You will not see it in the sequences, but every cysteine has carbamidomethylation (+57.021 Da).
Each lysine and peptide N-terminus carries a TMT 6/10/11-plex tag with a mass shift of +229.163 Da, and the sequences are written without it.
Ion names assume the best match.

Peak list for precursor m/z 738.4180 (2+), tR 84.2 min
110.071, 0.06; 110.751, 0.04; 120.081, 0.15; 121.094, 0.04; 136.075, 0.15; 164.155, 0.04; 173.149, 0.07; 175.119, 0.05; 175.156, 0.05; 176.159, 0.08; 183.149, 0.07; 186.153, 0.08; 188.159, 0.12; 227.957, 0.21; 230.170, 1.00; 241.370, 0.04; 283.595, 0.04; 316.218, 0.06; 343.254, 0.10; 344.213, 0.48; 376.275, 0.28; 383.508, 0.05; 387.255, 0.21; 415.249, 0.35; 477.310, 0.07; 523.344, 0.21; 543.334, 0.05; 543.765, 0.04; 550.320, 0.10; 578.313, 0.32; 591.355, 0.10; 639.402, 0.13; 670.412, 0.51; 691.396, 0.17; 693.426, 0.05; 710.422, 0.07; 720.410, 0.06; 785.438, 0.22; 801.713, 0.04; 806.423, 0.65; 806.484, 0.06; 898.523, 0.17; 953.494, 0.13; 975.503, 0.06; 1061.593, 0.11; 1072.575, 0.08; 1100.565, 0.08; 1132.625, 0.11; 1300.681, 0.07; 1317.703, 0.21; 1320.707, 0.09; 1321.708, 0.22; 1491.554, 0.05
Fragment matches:
  376.275 y1
  523.344 y2
  670.412 y3
  785.438 y4
  898.523 y5
  1061.593 y6
  1132.625 y7
  344.213 b1
  415.249 b2
  578.313 b3
  691.396 b4
  806.423 b5
  953.494 b6
  1100.565 b7
  316.218 a1
  387.255 a2
  550.320 a3
  120.081 immonium F
  136.075 immonium Y
  230.170 intact tag
Rank 1: NAYLDFFK - very strong, 99%
Mods: only the fixed ones | Formula: C66[13C]8H108N12[15N]2O17 | Mass error: -0.8 ppm | Matched intensity: 68% | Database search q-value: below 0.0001 | Protein match: Alanine--tRNA ligase, cytoplasmic (AlaRS, Q9VLM8) | Taxon: Drosophila melanogaster | Observed mass: 1474.821 Da | Order not fixed by the main ion series: none

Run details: The sample was taken from Drosophila melanogaster. The study asks how the Cul4-DDB1 substrate receptor BRWD3 controls H3K4 methylation in Drosophila. Anti-HA immunoprecipitates from embryos expressing BRWD3-HA and from Oregon-R control embryos (three biological replicates each) were TMT-labelled, pooled and analysed together to find BRWD3 interactors. Conditions of this sample: material: embryos; time: 18-24 h after egg laying; extract: anti-HA immunoprecipitation; mixed conditions: BRWD3-HA IP and Oregon-R control IP, 3 replicates each. Protease for the digest: trypsin. The instrument was Orbitrap Fusion, and the fragmentation method was HCD.